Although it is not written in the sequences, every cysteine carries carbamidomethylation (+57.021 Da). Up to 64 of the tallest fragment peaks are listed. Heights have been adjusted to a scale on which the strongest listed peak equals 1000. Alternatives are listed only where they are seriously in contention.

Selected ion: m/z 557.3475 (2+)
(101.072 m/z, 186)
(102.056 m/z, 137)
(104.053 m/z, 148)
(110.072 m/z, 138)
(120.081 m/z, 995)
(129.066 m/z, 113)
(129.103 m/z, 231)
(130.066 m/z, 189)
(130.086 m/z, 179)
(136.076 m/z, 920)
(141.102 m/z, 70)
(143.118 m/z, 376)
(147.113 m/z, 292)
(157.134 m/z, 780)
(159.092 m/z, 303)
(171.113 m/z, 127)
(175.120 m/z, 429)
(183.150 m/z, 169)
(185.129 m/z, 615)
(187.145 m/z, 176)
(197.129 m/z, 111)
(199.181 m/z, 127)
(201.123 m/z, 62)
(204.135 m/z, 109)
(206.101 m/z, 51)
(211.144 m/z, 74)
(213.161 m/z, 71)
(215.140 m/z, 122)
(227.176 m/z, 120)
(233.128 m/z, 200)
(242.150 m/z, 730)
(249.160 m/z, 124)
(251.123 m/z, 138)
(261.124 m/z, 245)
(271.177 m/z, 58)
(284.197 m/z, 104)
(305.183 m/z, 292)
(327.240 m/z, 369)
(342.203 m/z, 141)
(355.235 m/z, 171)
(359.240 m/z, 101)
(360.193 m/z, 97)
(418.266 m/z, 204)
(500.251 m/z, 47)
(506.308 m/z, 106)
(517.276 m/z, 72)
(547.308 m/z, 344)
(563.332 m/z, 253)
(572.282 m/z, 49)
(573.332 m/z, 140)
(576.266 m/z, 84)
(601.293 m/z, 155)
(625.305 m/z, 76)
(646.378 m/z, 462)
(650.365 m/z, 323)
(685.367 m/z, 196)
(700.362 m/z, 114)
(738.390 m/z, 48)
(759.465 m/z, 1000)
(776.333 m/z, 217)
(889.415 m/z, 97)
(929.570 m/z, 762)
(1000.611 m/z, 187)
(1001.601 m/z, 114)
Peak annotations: 147.113 = y1+ | 204.135 = y2+ | 305.183 = y3+ | 418.266 = y4+ | 547.308 = y5+ | 646.378 = y6+ | 759.465 = y7+ | 929.570 = y9+ | 1000.611 = y10+ | 185.129 = b2+ | 242.150 = b3+ | 355.235 = b4+ | 129.103 = y1-H2O+ | 130.086 = y1-NH3+ | 157.134 = a2+ | 327.240 = a4+ | 101.072 = AG-CO internal | 129.066 = AG internal | 143.118 = GI-CO internal | 171.113 = GI internal | 187.145 = LT-CO internal | 197.129 = LT-H2O internal | 199.181 = IL-CO internal | 213.161 = LV internal | 215.140 = LT internal | 227.176 = IL internal | 284.197 = GIL internal | 342.203 = LVE internal | 102.056 = Imm-E
Candidates, best first:
1. LAGILVELTGK [0.99]
Mods: none | Explained intensity: 57% | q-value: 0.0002 | Species: Escherichia coli | Observed mass: 1112.680 Da

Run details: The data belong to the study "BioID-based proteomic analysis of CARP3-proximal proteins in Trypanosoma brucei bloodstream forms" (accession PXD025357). The sample under study is from Trypanosoma brucei. Conditions of this sample: material: cells; time: bloodstream form. Digestion of the proteins employed trypsin. The peptides were measured on Q Exactive. Processing: isotope clusters collapsed and converted to charge 1; other peaks left as measured.